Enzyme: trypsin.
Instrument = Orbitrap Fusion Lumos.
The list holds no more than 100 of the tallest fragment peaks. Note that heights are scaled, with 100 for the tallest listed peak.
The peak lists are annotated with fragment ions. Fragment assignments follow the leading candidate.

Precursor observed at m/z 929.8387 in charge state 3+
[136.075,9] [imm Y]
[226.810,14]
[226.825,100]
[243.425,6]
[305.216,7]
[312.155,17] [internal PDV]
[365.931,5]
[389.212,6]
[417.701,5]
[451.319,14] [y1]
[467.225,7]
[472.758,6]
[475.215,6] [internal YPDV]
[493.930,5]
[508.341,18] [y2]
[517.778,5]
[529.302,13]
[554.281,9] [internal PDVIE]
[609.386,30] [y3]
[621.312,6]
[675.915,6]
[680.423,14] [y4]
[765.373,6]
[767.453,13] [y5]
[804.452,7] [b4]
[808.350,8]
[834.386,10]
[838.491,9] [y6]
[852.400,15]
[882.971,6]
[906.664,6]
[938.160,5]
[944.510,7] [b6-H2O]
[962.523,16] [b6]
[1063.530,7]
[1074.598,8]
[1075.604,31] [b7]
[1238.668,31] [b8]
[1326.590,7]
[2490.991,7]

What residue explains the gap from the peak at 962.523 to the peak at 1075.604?
They sit 113.081 apart, and that matches leucine or isoleucine (L/I) (residue mass 113.084).

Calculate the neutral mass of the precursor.
(m/z − 1.00728) × 3 = 2786.494 Da.

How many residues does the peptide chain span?
A total of 21 residues.

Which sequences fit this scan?
(tmtpro)-WLAQ(deam)GTIYPDVIESAASATGK(tmtpro) - 95%

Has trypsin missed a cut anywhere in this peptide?
Count: 0.

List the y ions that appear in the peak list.
y1, y2, y3, y4, y5 and y6.

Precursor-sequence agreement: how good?
theoretical_mz=929.8402; error=-1.6 ppm.